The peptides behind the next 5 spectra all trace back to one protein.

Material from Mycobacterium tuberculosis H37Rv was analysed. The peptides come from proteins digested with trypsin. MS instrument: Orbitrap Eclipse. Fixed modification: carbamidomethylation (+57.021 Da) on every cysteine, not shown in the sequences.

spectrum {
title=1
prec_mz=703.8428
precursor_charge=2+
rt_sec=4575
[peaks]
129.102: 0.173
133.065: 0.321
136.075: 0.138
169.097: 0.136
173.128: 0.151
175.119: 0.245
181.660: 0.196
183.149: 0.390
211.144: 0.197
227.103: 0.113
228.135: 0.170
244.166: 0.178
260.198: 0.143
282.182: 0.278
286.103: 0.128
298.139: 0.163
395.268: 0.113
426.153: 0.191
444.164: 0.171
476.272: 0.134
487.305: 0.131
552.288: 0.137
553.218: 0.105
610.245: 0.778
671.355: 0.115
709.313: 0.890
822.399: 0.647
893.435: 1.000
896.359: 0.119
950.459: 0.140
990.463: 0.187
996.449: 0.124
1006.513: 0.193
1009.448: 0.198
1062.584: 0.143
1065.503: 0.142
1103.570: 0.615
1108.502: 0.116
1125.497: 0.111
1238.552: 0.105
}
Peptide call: SSEPIAIVGMSCR
Chance of being right: 0.99
Identified fragments:
175.119 y1
553.218 y4
610.245 y5
709.313 y6
822.399 y7
893.435 y8
1006.513 y9
1103.570 y10
552.288 y10^2
286.103 b3-18
183.149 PI-28 internal
211.144 PI internal
227.103 EP internal
282.182 PIA internal
395.268 PIAI internal

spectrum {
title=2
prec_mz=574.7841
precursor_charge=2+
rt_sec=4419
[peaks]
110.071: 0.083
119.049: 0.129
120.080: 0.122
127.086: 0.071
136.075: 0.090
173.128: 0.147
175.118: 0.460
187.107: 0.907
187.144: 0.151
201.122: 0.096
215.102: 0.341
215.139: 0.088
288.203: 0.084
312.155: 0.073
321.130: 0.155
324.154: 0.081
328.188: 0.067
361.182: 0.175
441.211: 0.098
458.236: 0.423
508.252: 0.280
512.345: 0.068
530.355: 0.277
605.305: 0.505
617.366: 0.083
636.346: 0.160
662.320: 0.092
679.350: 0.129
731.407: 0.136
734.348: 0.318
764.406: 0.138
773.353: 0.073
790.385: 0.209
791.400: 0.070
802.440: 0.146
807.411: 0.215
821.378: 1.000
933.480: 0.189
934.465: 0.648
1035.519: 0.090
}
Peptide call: DVLSEFPADR
Chance of being right: 0.99
Identified fragments:
175.118 y1
361.182 y3
458.236 y4
605.305 y5
734.348 y6
821.378 y7
934.465 y8
215.102 b2
328.188 b3
441.211 y4-17
187.107 a2
173.128 LS-28 internal
201.122 LS internal
120.080 F immonium

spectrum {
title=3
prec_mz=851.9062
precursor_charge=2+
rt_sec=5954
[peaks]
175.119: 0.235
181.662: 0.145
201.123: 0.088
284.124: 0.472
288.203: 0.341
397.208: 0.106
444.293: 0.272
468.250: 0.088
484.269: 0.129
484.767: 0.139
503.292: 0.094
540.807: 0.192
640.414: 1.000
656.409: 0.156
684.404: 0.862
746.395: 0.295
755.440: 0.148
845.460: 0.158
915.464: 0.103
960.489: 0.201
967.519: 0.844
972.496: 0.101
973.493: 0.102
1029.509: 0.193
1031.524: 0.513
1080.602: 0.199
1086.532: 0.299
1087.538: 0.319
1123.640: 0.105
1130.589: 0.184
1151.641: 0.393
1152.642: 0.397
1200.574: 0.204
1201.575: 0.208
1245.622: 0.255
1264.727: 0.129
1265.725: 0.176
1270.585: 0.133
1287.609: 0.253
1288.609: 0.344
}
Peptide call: GDDGLDVADVGWSLAGR
Chance of being right: 0.99
Identified fragments:
175.119 y1
503.292 y5
746.395 y7
845.460 y8
960.489 y9
1031.524 y10
1130.589 y11
1245.622 y12
Apparently also in the isolation window: RVEVSLPADLALSNGGGCDPVGVIR, charge 3, m/z 851.11; its peaks: y2 288.203, y4 444.293, y6 640.414, b6 684.404, y7 755.440, y8 915.464, b9 967.519, y9 972.496, y10 1029.509, b10 1080.602, y11 1086.532, b11 1151.641, y12 1200.574, b12 1264.727, y13 1287.609

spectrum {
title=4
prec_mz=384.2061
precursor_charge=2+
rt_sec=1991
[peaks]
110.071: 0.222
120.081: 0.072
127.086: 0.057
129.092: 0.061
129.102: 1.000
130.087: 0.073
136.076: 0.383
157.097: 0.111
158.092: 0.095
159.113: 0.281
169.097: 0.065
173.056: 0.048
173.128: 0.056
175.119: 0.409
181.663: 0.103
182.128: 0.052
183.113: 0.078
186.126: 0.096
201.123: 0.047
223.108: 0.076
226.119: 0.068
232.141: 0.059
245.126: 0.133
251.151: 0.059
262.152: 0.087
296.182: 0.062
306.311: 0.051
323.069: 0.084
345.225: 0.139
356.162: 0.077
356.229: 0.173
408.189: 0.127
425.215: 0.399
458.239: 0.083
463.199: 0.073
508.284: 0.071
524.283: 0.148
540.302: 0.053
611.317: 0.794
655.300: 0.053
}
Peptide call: GVSVYSR
Chance of being right: 0.99
Identified fragments:
175.119 y1
262.152 y2
425.215 y3
524.283 y4
611.317 y5
157.097 b2
158.092 y1-17
245.126 y2-17
408.189 y3-17
226.119 b3-18
129.102 a2
136.076 Y immonium

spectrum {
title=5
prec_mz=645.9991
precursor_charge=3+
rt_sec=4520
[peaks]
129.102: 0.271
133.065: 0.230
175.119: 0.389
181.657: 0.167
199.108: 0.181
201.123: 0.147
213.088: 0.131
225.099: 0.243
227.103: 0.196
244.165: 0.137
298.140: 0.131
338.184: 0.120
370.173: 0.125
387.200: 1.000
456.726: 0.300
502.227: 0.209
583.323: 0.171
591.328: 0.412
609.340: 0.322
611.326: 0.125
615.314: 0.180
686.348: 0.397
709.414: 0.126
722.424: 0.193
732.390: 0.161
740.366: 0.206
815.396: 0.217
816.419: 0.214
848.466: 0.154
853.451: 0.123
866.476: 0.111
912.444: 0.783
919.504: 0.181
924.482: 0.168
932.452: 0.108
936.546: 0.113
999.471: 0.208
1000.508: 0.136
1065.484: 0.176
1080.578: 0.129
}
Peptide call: SHIATVLGSASPEAIDPDR
Chance of being right: 0.99
Identified fragments:
175.119 y1
387.200 y3
502.227 y4
615.314 y5
686.348 y6
815.396 y7
912.444 y8
456.726 y8^2
999.471 y9
225.099 b2
338.184 b3
609.340 b6
722.424 b7
866.476 b9
370.173 y3-17
591.328 b6-18
848.466 b9-18
919.504 b10-18
199.108 PE-28 internal
201.123 TV internal
213.088 DP internal
227.103 PE internal
298.140 PEA internal

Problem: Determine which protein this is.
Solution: Mycoketide-CoA synthase (pks12, I6XD69).